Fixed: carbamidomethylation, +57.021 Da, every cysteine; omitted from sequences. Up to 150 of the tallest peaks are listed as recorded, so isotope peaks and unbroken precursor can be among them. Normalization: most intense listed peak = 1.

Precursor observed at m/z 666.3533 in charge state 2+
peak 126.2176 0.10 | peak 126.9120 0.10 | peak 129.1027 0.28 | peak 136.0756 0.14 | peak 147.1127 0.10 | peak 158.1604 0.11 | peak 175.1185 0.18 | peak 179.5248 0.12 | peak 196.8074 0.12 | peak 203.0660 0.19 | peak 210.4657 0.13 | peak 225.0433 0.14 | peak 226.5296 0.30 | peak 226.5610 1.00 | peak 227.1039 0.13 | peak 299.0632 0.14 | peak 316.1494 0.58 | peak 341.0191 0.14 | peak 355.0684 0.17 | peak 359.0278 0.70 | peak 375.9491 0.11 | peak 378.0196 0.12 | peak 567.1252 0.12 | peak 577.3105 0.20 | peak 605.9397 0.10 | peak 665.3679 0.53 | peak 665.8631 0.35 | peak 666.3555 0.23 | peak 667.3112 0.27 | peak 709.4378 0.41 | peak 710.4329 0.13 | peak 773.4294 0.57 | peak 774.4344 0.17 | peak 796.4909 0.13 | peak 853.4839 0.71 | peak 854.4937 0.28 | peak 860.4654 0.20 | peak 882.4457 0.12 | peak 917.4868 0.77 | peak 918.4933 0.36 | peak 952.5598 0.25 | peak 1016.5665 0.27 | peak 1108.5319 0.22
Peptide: SDIVGSPVAAM[+15.9949]LR (confidence 99%)
PTMs: oxidation on M11
Formula: C56H98N16O19S
Monoisotopic mass: 1330.6915 Da
Precursor mass error: +0.4 ppm
Bond coverage: 7 of 12
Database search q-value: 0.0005
Neutral mass: 1330.692 Da
Fragment ions:
175.12: y1
577.31: y5
773.43: y7
860.47: y8
917.49: y9
203.07: b2
316.15: b3
709.44: y7-64
853.48: y9-64
952.56: y10-64
666.36: precursor^2+
774.43: y7 13C
854.49: y9-64 13C
918.49: y9 13C

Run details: The analysed material came from Fomitopsis pinicola. Digest: trypsin. Instrument | Orbitrap Exploris 480.